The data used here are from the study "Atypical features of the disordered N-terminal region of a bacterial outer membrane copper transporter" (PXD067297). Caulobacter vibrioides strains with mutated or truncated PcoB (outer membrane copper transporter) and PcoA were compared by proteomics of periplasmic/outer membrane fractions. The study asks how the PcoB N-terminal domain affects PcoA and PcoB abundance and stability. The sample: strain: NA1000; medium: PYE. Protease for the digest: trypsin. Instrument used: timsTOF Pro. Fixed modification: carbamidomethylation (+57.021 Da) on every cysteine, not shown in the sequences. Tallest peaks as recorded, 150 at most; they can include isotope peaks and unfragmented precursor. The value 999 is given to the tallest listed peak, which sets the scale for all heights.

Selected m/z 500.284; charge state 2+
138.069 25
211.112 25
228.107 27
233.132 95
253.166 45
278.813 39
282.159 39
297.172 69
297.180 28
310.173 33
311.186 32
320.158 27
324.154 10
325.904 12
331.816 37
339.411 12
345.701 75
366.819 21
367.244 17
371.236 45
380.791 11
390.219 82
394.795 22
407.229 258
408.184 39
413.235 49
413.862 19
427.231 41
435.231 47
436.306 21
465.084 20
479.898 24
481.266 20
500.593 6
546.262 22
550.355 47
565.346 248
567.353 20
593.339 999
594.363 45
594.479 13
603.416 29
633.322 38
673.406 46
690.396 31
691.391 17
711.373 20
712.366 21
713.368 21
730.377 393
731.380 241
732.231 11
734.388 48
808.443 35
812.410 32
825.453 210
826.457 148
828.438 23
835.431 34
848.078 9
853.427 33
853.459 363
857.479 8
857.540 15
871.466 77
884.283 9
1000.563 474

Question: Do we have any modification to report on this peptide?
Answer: No, nothing to report.

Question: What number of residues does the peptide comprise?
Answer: It has 8 residues.

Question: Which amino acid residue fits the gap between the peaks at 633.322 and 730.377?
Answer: It works out to 97.055, which fits proline (P) (residue mass 97.053).

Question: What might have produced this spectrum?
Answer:
#1 IRPPEPYK, strong, 95%

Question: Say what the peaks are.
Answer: 310.173 [y2 +YK], 407.229 [y3 +P], 633.322 [y5 +PE], 730.377 [y6 +P], 367.244 [b3 +IRP], 593.339 [b5 +PE], 297.172 [b5²⁺], 690.396 [b6 +P], 345.701 [b6²⁺], 853.459 [b7 +Y], 427.231 [b7²⁺], 712.366 [y6-H2O], 435.231 [y7-NH3²⁺], 253.166 [b2-NH3], 565.346 [a5], 324.154 [int PPE], 731.380 [y6+i]

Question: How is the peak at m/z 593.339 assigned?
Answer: Assignment for m/z 593.339: b5, i.e. the first 5 residues (IRPPE), charge 1+.

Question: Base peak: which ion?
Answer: The ion at m/z 593.339 is b5, corresponding to the first 5 residues (IRPPE), charge 1+.